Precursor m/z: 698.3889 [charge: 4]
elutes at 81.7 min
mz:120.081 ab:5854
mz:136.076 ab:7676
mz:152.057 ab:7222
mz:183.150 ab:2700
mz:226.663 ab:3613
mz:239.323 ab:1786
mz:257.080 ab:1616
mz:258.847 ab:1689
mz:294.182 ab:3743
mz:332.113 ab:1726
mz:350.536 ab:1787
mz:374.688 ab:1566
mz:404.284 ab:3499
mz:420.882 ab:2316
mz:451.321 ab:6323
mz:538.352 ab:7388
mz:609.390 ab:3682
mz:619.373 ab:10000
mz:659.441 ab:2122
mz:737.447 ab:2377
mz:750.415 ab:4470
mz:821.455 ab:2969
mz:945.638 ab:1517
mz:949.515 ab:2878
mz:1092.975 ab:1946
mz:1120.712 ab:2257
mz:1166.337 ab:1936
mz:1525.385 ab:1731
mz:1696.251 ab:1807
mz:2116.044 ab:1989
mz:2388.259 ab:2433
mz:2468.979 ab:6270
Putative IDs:
* (tmtpro)-VSQMAQYFEPLTLAAVGAASK(tmtpro): fairly high, 90%
Molecular formula: C114[13C]14H206N26[15N]4O36S
Precursor mass error: -0.6 ppm
Share of listed intensity explained: 52%
Protein: Talin-1 (TLN1, Q9Y490)
Position in protein: 1731-1751
Protein's organism: Homo sapiens
Precursor neutral mass: 2789.526 Da
Peak assignments:
imm(F): 120.08
imm(Y): 136.08
b1: 404.28
y1: 451.32
y2: 538.35
y3: 609.39
b3: 619.37
y5: 737.45
b4: 750.42
b5: 821.46
b6: 949.52

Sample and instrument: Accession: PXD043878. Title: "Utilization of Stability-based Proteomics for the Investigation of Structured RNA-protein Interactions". The sample is from Homo sapiens. Sample conditions: strain: LNCaP; material: nuclear lysate. The proteins were cleaved with trypsin. Tandem mass spectra were obtained on Orbitrap Exploris 480 by means of HCD fragmentation.